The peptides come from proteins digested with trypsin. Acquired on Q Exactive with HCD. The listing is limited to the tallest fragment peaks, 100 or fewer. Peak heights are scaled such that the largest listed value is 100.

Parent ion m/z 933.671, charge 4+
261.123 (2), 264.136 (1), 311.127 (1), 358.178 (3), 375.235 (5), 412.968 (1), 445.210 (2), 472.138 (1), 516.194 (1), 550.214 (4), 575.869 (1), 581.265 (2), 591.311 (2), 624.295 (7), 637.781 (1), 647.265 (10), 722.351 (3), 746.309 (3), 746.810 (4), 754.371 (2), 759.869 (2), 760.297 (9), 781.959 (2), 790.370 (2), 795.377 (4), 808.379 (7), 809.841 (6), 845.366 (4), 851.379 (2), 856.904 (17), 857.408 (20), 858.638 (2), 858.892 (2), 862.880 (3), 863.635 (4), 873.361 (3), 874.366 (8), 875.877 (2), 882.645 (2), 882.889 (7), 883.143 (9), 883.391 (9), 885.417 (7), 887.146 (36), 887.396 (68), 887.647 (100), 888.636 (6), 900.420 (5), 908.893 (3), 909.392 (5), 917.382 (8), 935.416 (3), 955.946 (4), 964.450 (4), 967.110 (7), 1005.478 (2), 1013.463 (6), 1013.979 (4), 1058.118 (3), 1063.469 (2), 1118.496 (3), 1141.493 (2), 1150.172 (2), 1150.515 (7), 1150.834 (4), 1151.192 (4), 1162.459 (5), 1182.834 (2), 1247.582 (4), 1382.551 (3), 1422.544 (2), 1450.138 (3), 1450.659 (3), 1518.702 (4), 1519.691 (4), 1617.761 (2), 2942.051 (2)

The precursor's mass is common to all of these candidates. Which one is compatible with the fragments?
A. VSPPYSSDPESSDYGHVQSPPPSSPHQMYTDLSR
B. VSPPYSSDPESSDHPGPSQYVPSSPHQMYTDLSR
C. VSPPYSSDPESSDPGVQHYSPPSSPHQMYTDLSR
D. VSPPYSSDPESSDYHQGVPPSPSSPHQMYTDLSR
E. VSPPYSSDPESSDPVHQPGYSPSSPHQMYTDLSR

Choice A (VSPPYSSDPESSDYGHVQSPPPSSPHQMYTDLSR).

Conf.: 99%
Assigned peaks: {"y3": 375.235, "y5": 591.311, "y6": 754.371, "y7": 885.417, "y8": 1013.463, "y9": 1150.515, "y10": 1247.582, "y10^2": 624.295, "y13": 1518.702, "y14^2": 808.379, "y15^2": 856.904, "y16^2": 900.420, "y17^2": 964.450, "y18^2": 1013.979, "y21^3": 795.377, "y26^2": 1450.138, "y26^3": 967.110, "y29^3": 1063.469, "y31^3": 1150.172, "y31^4": 862.880, "y32^4": 887.146, "y17-NH3^2": 955.946, "y18-NH3^2": 1005.478, "int. PPY": 358.178, "int. SPPY": 445.210, "int. PESSD": 516.194, "int. PYSSD": 550.214, "int. PPYSSD": 647.265, "y15^2 iso1": 857.408, "y32^4 iso1": 887.396, "y32^4 iso2": 887.647}